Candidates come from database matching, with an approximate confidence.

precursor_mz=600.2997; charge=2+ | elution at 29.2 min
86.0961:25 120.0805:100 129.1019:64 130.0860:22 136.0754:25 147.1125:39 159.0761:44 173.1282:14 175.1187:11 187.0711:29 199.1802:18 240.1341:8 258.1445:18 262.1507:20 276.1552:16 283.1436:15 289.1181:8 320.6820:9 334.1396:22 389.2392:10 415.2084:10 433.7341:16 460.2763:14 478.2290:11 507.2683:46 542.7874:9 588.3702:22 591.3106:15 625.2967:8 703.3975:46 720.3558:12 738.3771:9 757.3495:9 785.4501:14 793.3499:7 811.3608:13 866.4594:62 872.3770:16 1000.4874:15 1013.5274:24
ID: DAFYDKAIEK (high)
Chemical formula: C55H82N12O18
Theoretical neutral mass: 1198.5870 Da
Precursor error: -1.8 ppm
Order not fixed by the main ion series: none
Assigned peaks: immonium L/I (86.0961); immonium F (120.0805); y1-H2O (129.1019); y1-NH3 (130.0860); immonium Y (136.0754); y1 (147.1125); a2 (159.0761); b2 (187.0711); y2-H2O (258.1445); y2 (276.1552); b3 (334.1396); y3 (389.2392); y7++ (433.7341); y4 (460.2763); int YDKA (478.2290); y8++ (507.2683); y9++ (542.7874); y5 (588.3702); y6 (703.3975); b7-H2O (793.3499); b7 (811.3608); y7 (866.4594); y8 (1013.5274)

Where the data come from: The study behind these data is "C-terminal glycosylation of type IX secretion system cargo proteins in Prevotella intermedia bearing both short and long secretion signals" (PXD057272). Sampled organism(s): Prevotella intermedia ATCC 25611 = DSM 20706. Sample conditions: strain: ATCC 25611; medium: brain-heart infusion and tryptic soy broth with hemin, vitamin K and cysteine; time: 24 h growth. Cleavage enzyme: trypsin. Recorded on Orbitrap Fusion Lumos.